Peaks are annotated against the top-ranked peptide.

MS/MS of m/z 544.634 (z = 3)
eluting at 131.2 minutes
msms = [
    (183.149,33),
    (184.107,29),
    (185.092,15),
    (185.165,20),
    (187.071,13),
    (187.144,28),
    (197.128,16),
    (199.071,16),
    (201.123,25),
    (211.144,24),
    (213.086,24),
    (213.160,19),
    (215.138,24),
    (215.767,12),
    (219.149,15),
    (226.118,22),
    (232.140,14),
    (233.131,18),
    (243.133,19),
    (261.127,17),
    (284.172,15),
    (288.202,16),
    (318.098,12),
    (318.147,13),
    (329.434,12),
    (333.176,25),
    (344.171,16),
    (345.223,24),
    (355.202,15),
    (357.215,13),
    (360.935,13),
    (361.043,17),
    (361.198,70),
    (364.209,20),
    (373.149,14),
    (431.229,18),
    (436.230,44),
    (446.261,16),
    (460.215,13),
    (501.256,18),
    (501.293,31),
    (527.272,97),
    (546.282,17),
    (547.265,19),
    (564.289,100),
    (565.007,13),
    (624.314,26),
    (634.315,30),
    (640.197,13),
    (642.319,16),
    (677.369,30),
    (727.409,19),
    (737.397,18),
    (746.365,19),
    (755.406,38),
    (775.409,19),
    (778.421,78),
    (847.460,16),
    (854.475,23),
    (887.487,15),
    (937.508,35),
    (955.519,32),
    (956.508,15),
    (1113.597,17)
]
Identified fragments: 436.23 y3 | 564.29 y4 | 677.37 y5 | 778.42 y6 | 642.32 b5 | 755.41 b6 | 854.48 b7 | 955.52 b8 | 546.28 y4-H2O | 547.27 y4-NH3 | 624.31 b5-H2O | 737.40 b6-H2O | 937.51 b8-H2O | 727.41 a6
Leading candidate: ENLREIVTIQFNR (secure, 99%)
Mods: none; Molecular formula: C71H118N22O22; Share of listed intensity explained: 32%; Cleavages seen: 6 of 12; Source protein: Probable chaperone protein ClpB 1 (clpB1, Q8KG79); Neutral mass: 1630.880 Da; Order not fixed by the main ion series: E1-E5, F11-R13

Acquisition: The sample was taken from Chlorobaculum tepidum TLS. Recorded for this sample: material: whole cell lysate; time: 20 hours post incubation. Enzyme: trypsin. Peptide fragmentation: HCD.